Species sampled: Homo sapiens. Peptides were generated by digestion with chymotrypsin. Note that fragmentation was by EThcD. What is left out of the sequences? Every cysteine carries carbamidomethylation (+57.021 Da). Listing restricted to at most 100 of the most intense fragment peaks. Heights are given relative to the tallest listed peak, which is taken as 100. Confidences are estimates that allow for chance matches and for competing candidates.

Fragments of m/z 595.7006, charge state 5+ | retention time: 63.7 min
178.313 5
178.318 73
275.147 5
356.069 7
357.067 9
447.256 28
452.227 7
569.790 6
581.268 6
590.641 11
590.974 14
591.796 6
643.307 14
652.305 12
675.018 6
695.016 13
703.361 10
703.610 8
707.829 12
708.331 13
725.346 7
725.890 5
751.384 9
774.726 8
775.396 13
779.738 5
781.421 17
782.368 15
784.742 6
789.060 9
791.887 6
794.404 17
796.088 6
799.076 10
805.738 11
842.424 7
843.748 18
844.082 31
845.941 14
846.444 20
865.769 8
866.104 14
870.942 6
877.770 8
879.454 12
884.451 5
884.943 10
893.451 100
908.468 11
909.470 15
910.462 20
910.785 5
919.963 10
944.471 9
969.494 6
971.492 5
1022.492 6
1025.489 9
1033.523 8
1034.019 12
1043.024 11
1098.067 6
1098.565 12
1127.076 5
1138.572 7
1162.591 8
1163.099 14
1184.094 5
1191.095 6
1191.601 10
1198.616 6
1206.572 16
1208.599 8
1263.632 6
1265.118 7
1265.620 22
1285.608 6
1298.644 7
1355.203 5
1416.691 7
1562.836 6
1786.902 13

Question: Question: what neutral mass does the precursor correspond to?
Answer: That works out to 2973.467 Da: (m/z − 1.00728) × 5.

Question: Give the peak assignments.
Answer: y(8) (909.470), z(4) (452.227), z(5) (581.268), z(6) (652.305), z(9) (1022.492), z(11) (1206.572), z(14)^2 (781.421), z(15)^2 (845.941), z(22)^2 (1265.118), z(22)^3 (843.748), c(4) (447.256), c(6) (725.346), c(7) (782.368), c(8) (910.462), c(9) (1025.489), c(10) (1138.572), c(10)^2 (569.790), c(11) (1285.608), c(11)^2 (643.307), c(12)^2 (707.829), c(15)^3 (590.641), c(18)^3 (695.016), c(19)^2 (1098.565), c(20)^2 (1162.591), c(20)^3 (775.396), c(21)^3 (799.076), c(23)^3 (865.769), c(24)^3 (908.468), z(14)+H (1562.836), c(15)^3+i (590.974), c(12)^2+i (708.331), z(22)^3+i (844.082), z(15)^2+i (846.444), c(23)^3+i (866.104), c(20)^2+i (1163.099)

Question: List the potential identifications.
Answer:
* QTVTDYGKDLM(+15.99)EKVKSPELQAEAKSY (firm)

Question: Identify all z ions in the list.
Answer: z4, z5, z6, z9, z11, z14, z15 and z22.

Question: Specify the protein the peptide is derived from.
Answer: Apolipoprotein A-II (APOA2, P02652), residues 39 to 64.